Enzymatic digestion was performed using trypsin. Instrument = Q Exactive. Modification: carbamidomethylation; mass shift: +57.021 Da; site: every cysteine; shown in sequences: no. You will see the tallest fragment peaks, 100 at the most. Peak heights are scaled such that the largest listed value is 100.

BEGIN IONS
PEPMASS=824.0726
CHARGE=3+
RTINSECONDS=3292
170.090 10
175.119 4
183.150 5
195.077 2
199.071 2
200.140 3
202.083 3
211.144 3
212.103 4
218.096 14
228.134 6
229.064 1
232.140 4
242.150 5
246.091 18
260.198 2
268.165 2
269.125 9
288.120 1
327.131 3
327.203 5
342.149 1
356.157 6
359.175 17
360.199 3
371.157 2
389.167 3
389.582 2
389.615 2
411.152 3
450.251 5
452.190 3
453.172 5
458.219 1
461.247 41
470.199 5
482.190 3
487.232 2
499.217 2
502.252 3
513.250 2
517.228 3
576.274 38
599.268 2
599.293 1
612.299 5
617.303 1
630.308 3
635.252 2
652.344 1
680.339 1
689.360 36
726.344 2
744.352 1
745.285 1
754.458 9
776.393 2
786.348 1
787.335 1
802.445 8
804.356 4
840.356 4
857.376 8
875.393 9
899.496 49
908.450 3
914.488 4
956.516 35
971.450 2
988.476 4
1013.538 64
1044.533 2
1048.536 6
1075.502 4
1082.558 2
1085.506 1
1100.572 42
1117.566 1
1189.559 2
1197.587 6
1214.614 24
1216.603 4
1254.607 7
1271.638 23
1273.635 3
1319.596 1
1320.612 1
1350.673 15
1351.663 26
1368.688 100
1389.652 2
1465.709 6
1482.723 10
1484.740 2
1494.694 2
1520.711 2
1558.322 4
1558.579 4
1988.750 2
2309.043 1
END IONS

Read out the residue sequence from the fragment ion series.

The precursor's neutral mass is 2469.196 Da, given m/z 824.0726 and charge 3+.

We read the y series from the C-terminus, starting from water plus a proton (19.018):
y1 175.119: +156.101 = R
y2 232.140: +57.021 = G
y3 360.199: +128.059 = Q
y4 461.247: +101.048 = T
y5 576.274: +115.027 = D
y6 689.360: +113.086 = L/I
y7 802.445: +113.085 = L/I
y8 899.496: +97.051 = P
y9 956.516: +57.020 = G
y10 1013.538: +57.022 = G
y11 1100.572: +87.034 = S
y12 1214.614: +114.042 = N
y13 1271.638: +57.024 = G
y14 1368.688: +97.050 = P
y15 1482.723: +114.035 = N
End of the y ladder to MH+: 987.48 = residues left unassigned

b series, reading in from the N-terminus, initial value a proton (1.007):
b2 246.091: +245.084 = a gap consistent with M + N
b3 359.175: +113.084 = L/I
b4 487.232: +128.057 = Q
b ion 804.356: +317.124 = a gap consistent with M + W
b ion 875.393: +71.037 = A
b ion 988.476: +113.083 = L/I

The steps fix <245.084>LQ<317.124>ALNPGNSGGPLLDTQGR, where a mass stands for residues that they leave open. Each L may be isoleucine.

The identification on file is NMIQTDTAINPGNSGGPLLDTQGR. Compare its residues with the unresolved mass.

The gap of 245.084 is NM, calculated 245.083.
The gap of 317.124 is TDT, calculated 317.122.
Whole peptide: calculated 2469.192 Da, measured 2469.196.

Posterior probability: 0.99
Fragment assignments:
m/z 175.119: y_1
m/z 232.140: y_2
m/z 360.199: y_3
m/z 461.247: y_4
m/z 576.274: y_5
m/z 689.360: y_6
m/z 802.445: y_7
m/z 899.496: y_8
m/z 450.251: y_8 2+
m/z 956.516: y_9
m/z 1013.538: y_10
m/z 1100.572: y_11
m/z 1214.614: y_12
m/z 1271.638: y_13
m/z 1368.688: y_14
m/z 1482.723: y_15
m/z 246.091: b_2
m/z 359.175: b_3
m/z 487.232: b_4
m/z 804.356: b_7
m/z 875.393: b_8
m/z 988.476: b_9
m/z 1082.558: y_11-H2O
m/z 1197.587: y_12-NH3
m/z 599.293: y_12-NH3 2+
m/z 1254.607: y_13-NH3
m/z 1350.673: y_14-H2O
m/z 1351.663: y_14-NH3
m/z 1465.709: y_15-NH3
m/z 229.064: b_2-NH3
m/z 342.149: b_3-NH3
m/z 786.348: b_7-H2O
m/z 787.335: b_7-NH3
m/z 857.376: b_8-H2O
m/z 971.450: b_9-NH3
m/z 218.096: a_2
m/z 183.150: int PL-CO
m/z 200.140: int IN-CO
m/z 202.083: int NS
m/z 211.144: int PL
m/z 212.103: int NP
m/z 228.134: int IN
m/z 242.150: int IQ
m/z 268.165: int GPL
m/z 269.125: int NPG
m/z 288.120: int DTA
m/z 356.157: int PGNS
m/z 389.167: int TDTA
m/z 470.199: int PGNSGG